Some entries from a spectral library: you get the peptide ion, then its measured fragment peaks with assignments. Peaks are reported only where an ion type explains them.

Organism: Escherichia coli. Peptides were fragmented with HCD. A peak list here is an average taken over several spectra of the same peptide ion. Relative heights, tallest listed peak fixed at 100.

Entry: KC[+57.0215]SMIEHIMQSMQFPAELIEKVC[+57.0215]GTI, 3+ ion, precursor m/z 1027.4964
298.141 23 internal PAE
411.224 20 internal PAEL
629.794 15 b10++
664.306 15 b11-H2O++
665.359 13 y12++
673.311 27 b11++
677.368 23 y6
738.822 13 b12++
802.857 53 b13++
806.412 39 y7
876.388 43 b14++
886.390 16 b7
919.492 27 y8
999.482 30 b8
1032.577 24 y9
1130.524 20 b9
1232.648 12 y11
1258.590 15 b10
1329.714 100 y12
1604.725 23 b13
1751.781 29 b14
Estimated confidence: firm, 99%

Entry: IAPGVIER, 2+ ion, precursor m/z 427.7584
102.055 4 imm. E
112.087 3 imm. R-NH3
127.087 5 internal PG-CO
155.082 23 internal PG
157.134 24 a2
158.092 6 y1-NH3
175.119 34 y1
185.128 11 b2
243.134 3 internal IE
254.150 15 internal PGV
270.182 2 internal GVI
287.135 5 y2-NH3
304.162 6 y2
335.698 38 y6++
367.234 3 internal PGVI
400.219 5 y3-NH3
417.246 19 y3
516.314 18 y4
573.336 100 y5
653.363 4 y6-NH3
670.388 49 y6
741.425 6 y7
Estimated confidence: firm, 99%